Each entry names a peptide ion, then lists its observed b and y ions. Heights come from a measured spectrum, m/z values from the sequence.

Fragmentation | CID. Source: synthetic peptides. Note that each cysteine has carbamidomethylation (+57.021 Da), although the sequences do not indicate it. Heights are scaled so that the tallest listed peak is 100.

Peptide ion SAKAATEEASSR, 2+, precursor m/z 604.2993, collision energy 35
175.119 1 y1
262.151 4 y2
287.171 10 b3
339.656 1 y6²⁺
349.183 12 y3
358.208 61 b4
420.220 16 y4
425.699 9 y8²⁺
429.246 24 b5
430.211 4 b9²⁺
461.217 2 y9²⁺
473.727 4 b10²⁺
517.243 6 b11²⁺
525.265 73 y10²⁺
530.293 25 b6
549.263 25 y5
659.336 7 b7
678.305 32 y6
779.353 51 y7
788.378 9 b8
850.390 100 y8
859.416 6 b9
921.427 84 y9
946.448 3 b10
1033.480 8 b11
1049.522 1 y10

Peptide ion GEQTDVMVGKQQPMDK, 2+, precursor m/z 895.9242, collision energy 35
262.140 3 y2
315.130 4 b3
393.180 4 y3
416.178 8 b4
466.237 3 y8²⁺
490.233 49 y4
531.205 4 b5
587.282 4 b11²⁺
618.292 5 y5
630.273 11 b6
630.826 16 y11²⁺
651.311 2 b12²⁺
688.339 9 y12²⁺
738.863 29 y13²⁺
746.350 13 y6
761.313 13 b7
802.892 36 y14²⁺
822.871 13 b15²⁺
860.382 45 b8
867.413 17 y15²⁺
874.445 23 y7
917.403 3 b9
931.467 100 y8
1030.535 39 y9
1045.498 5 b10
1161.575 58 y10
1173.557 16 b11
1260.644 29 y11
1301.615 61 b12
1375.671 13 y12
1398.668 1 b13
1476.719 3 y13
1529.709 3 b14
1604.777 1 y14
1644.736 8 b15

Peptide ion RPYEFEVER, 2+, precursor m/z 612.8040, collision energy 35
175.119 10 y1
254.161 13 b2
304.162 3 y2
340.174 2 y5²⁺
403.230 62 y3
411.693 1 b6²⁺
417.224 4 b3
461.227 2 b7²⁺
486.227 1 y7²⁺
525.748 4 b8²⁺
532.273 3 y4
534.753 23 y8²⁺
546.267 33 b4
679.341 43 y5
693.336 10 b5
808.384 13 y6
822.378 82 b6
921.446 35 b7
971.447 27 y7
1050.489 100 b8
1068.500 77 y8

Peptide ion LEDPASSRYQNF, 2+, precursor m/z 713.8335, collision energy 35
243.134 15 b2
280.129 17 y2
358.161 41 b3
408.188 4 y3
451.212 1 y7²⁺
455.214 2 b4
486.730 2 y8²⁺
510.243 10 b9²⁺
526.251 25 b5
535.257 100 y9²⁺
571.251 12 y4
574.273 12 b10²⁺
592.770 43 y10²⁺
613.283 22 b6
631.294 50 b11²⁺
657.291 5 y11²⁺
700.315 8 b7
727.352 15 y5
814.384 28 y6
856.416 20 b8
901.416 33 y7
972.453 9 y8
1019.479 19 b9
1069.506 77 y9
1147.538 50 b10
1184.533 43 y10
1261.581 1 b11
1313.576 1 y11